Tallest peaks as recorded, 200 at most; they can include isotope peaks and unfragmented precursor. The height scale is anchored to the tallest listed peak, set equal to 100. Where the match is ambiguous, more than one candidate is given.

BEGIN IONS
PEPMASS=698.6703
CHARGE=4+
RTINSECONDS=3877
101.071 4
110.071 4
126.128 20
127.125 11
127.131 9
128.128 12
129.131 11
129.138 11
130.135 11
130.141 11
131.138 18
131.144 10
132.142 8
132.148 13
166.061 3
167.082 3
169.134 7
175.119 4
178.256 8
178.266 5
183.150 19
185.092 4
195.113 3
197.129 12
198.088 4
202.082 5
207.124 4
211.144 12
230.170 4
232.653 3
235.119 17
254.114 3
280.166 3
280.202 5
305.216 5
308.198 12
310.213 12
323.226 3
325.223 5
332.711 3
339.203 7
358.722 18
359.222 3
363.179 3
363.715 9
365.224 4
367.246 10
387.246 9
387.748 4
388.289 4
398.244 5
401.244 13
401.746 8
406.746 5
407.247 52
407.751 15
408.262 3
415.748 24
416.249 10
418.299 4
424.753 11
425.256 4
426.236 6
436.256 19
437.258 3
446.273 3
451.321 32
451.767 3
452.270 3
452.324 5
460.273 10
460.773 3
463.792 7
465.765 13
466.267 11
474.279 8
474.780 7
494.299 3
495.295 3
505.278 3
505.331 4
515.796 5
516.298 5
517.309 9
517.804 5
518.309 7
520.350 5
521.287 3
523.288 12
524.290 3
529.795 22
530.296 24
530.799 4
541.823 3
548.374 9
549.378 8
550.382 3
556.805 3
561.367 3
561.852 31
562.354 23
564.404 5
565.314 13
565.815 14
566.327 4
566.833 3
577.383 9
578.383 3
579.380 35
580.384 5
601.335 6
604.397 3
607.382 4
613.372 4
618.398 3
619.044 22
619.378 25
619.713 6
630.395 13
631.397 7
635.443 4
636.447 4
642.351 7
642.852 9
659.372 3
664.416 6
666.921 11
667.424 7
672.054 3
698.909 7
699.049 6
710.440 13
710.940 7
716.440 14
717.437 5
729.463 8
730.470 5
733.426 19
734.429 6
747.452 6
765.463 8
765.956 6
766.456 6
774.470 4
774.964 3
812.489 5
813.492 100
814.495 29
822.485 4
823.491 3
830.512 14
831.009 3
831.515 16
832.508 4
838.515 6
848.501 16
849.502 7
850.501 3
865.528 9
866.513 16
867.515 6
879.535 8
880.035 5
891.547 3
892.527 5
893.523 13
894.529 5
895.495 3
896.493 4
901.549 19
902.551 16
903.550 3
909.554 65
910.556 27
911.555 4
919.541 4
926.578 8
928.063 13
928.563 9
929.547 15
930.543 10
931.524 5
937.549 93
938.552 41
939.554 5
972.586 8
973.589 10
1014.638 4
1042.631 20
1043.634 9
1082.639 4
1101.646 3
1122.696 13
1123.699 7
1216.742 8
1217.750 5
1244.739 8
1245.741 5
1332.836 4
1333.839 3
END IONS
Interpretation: RPIPISTTAPPIQSPLPVIPHQK[+304.2071]
Posterior probability: 99%
Intensity explained: 65%
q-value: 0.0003
Protein: LIM domain-binding protein 3 (Ldb3, Q9JKS4)
Residues: 85-107
Taxon: Mus musculus
Residues whose order the peaks leave open: R1-I3, P17-V18
Interpreted peaks: y1 (451.321) | y2 (579.380) | y3 (716.440) | y3^2+ (358.722) | y4 (813.492) | y4^2+ (407.247) | y5 (926.578) | y5^2+ (463.792) | y7 (1122.696) | y7^2+ (561.852) | y8^2+ (618.398) | y9 (1332.836) | y9^2+ (666.921) | y10^2+ (710.440) | y11^2+ (774.470) | y13^2+ (879.535) | y14^2+ (928.063) | y14^3+ (619.044) | b3 (367.246) | b4^2+ (232.653) | b5 (577.383) | b6 (664.416) | b6^2+ (332.711) | b7 (765.463) | b8 (866.513) | b9 (937.549) | b10^2+ (517.804) | b11^2+ (566.327) | b12 (1244.739) | y2-H2O (561.367) | y5-NH3 (909.554) | b3-H2O^2+ (175.119) | b7-H2O (747.452) | b8-H2O (848.501) | b8-H2O^2+ (424.753) | b9-H2O (919.541) | b9-H2O^2+ (460.273) | a8 (838.515) | a12 (1216.742) | int. SP-H2O (167.082) | int. PV-CO (169.134) | int. PI-CO (183.150) | int. SP (185.092) | int. PP (195.113) | int. PV (197.129) | int. PH-CO (207.124) | int. PI (211.144) | int. PH (235.119) | int. PIP (308.198) | int. LPV (310.213) | int. PIQ (339.203) | int. PHQ (363.179) | int. PIQS (426.236) | int. PPIQ (436.256) | int. PLPVI (520.350) | int. PPIQS (523.288) | Imm-Q (101.071) | Imm-H (110.071) | whole tag (305.216) | reporter ion (126.128) | reporter ion (127.125) | reporter ion (127.131) | reporter ion (128.128) | reporter ion (129.131) | reporter ion (129.138) | reporter ion (130.135) | reporter ion (130.141) | reporter ion (131.138) | reporter ion (131.144) | reporter ion (132.142) | reporter ion (132.148) | y3^2+ isotope (359.222) | y4^2+ isotope (407.751) | b8-H2O^2+ isotope (425.256) | int. PPIQ isotope (437.258) | y1 isotope (452.324) | b9-H2O^2+ isotope (460.773) | b10^2+ isotope (518.309) | int. PPIQS isotope (524.290) | y7^2+ isotope (562.354) | b11^2+ isotope (566.833) | b5 isotope (578.383) | y2 isotope (580.384) | y14^3+ isotope (619.378) | y14^3+ 2nd isotope (619.713) | y9^2+ isotope (667.424) | y10^2+ isotope (710.940) | y3 isotope (717.437) | y11^2+ isotope (774.964) | y4 isotope (814.495) | b8-H2O isotope (849.502) | b8-H2O 2nd isotope (850.501) | b8 isotope (867.515) | y13^2+ isotope (880.035) | y5-NH3 isotope (910.556) | y5-NH3 2nd isotope (911.555) | y14^2+ isotope (928.563) | b9 isotope (938.552) | b9 2nd isotope (939.554) | y7 isotope (1123.699) | a12 isotope (1217.750) | b12 isotope (1245.741) | y9 isotope (1333.839)

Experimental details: The specimen is from Mus musculus. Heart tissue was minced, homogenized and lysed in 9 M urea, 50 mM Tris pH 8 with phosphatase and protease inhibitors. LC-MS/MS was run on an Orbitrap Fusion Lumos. Sample conditions: material: heart. The protease here was trypsin. Fragmentation by HCD; spectra measured on Orbitrap Fusion Lumos.